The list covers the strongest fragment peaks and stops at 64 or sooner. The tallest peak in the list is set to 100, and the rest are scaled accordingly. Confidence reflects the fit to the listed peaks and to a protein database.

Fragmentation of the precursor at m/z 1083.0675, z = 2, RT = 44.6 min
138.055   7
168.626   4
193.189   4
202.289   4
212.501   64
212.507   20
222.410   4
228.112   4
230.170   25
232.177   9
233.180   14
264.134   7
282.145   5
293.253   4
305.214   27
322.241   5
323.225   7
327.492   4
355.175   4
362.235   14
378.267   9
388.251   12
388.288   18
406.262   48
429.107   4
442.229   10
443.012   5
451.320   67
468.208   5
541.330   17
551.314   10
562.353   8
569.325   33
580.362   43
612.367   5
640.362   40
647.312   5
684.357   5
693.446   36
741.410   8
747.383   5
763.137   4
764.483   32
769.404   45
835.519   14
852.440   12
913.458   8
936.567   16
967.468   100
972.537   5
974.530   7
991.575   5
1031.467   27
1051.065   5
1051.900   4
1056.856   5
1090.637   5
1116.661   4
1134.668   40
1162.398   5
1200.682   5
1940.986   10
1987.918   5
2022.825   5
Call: [TMTpro]-TYAEM[Oxidation]DPTTAALEK[TMTpro]
Reliability: near certain, 99%
Precursor mass error: -0.7 ppm
Share of listed intensity explained: 66%
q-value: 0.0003
Residues whose order the peaks leave open: M5-D6, P7-T8
What each peak is:
y1: 451.32
y2: 580.36
y3: 693.45
y4: 764.48
y5: 835.52
y6: 936.57
y8: 1134.67
b1: 406.26
b2: 569.33
b3: 640.36
b4: 769.40
b6: 1031.47
y2-H2O: 562.35
y8-H2O: 1116.66
b2-H2O: 551.31
b5-CH4SO: 852.44
b6-CH4SO: 967.47
a1: 378.27
a2: 541.33
a3: 612.37
a4: 741.41
parent-CH4SO++: 1051.07
internal-PTTAA: 442.23
cleaved tag: 305.21

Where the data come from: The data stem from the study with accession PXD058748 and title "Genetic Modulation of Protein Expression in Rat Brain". The sample derives from Rattus norvegicus. Conditions of this sample: material: whole brain. Protein digestion was performed with trypsin. Peptides were fragmented with HCD and the spectra were recorded on Orbitrap Fusion.